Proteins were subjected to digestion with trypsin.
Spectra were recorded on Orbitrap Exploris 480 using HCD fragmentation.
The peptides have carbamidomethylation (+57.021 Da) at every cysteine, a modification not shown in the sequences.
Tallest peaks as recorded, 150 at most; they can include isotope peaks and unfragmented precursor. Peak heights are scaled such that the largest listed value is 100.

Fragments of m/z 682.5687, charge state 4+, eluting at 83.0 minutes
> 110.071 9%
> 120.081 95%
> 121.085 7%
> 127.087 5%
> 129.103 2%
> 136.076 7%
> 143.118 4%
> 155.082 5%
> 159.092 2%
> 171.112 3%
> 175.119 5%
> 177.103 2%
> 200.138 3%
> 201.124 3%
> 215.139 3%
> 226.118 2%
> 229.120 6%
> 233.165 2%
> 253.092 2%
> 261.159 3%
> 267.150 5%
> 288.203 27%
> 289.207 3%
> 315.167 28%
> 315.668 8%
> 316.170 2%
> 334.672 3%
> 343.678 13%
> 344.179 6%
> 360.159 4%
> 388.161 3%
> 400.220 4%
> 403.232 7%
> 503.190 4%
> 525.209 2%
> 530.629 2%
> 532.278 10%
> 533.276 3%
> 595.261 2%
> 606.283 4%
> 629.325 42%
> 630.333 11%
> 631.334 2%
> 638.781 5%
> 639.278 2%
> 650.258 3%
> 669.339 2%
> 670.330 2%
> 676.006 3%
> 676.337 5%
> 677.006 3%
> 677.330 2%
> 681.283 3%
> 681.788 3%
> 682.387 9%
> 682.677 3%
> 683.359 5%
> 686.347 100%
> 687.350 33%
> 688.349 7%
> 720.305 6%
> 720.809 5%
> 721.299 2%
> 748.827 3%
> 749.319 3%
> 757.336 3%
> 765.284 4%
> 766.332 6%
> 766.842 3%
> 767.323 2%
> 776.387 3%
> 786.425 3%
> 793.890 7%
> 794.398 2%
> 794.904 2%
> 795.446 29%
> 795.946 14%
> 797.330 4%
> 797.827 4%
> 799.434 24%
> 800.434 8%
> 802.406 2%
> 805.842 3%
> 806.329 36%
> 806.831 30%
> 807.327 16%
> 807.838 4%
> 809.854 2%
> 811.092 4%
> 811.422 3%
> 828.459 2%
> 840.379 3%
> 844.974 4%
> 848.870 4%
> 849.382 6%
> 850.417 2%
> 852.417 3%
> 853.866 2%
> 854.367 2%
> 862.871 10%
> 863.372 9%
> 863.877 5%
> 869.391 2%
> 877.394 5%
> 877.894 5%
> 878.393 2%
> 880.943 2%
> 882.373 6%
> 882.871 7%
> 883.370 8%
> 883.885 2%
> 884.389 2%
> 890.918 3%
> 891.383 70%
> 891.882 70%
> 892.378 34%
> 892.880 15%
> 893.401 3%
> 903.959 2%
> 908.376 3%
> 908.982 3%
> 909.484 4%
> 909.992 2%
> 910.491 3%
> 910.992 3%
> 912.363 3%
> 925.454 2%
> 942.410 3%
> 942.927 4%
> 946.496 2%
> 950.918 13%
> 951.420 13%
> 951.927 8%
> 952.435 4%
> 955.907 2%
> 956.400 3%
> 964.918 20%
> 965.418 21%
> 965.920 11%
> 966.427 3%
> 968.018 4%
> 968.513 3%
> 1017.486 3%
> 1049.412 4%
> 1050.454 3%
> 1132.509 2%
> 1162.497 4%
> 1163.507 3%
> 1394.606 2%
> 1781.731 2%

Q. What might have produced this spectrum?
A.
1) YSHDFN[Deamidated]FHINYGDLGFLGPEDLR, near certain

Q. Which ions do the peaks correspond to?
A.
686.347  y6
120.081  immonium F
891.383  b15^2
891.882  b15^2 isotope
629.325  y5
806.329  b13^2
892.378  b15^2 2nd isotope
687.350  y6 isotope
806.831  b13^2 isotope
315.167  y5^2
288.203  y2
799.434  y7
965.418  b16^2 isotope
964.918  b16^2
807.327  b13^2 2nd isotope
892.880  b15^2 3rd isotope
343.678  y6^2
630.333  y5 isotope
965.920  b16^2 2nd isotope
532.278  y4
862.871  b14^2
110.071  immonium H
863.372  b14^2 isotope
315.668  y5^2 isotope
800.434  y7 isotope
883.370  b15-H2O^2 2nd isotope
121.085  immonium F isotope
688.349  y6 2nd isotope
136.076  immonium Y
403.232  y3
882.871  b15-H2O^2 isotope
720.305  b11^2
882.373  b15-H2O^2
229.120  int. DL
344.179  y6^2 isotope
155.082  int. GP
175.119  y1
127.087  int. GP-CO
720.809  b11^2 isotope
863.877  b14^2 2nd isotope
143.118  int. LG-CO
400.220  y7^2
503.190  b4
797.827  b13-H2O^2 isotope
765.284  b6
797.330  b13-H2O^2
1049.412  b8
1162.497  b9
289.207  y2 isotope
201.124  int. DL-CO
388.161  b3
650.258  b5
171.112  int. LG
956.400  b16-H2O^2 isotope
1163.507  b9 isotope
334.672  y6-H2O^2
966.427  b16^2 3rd isotope
261.159  int. FL
854.367  b14-H2O^2 isotope
946.496  y8
525.209  b8^2
631.334  y5 2nd isotope
316.170  y5^2 2nd isotope
955.907  b16-H2O^2
233.165  int. FL-CO
853.866  b14-H2O^2
253.092  int. HD

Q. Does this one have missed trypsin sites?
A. Zero.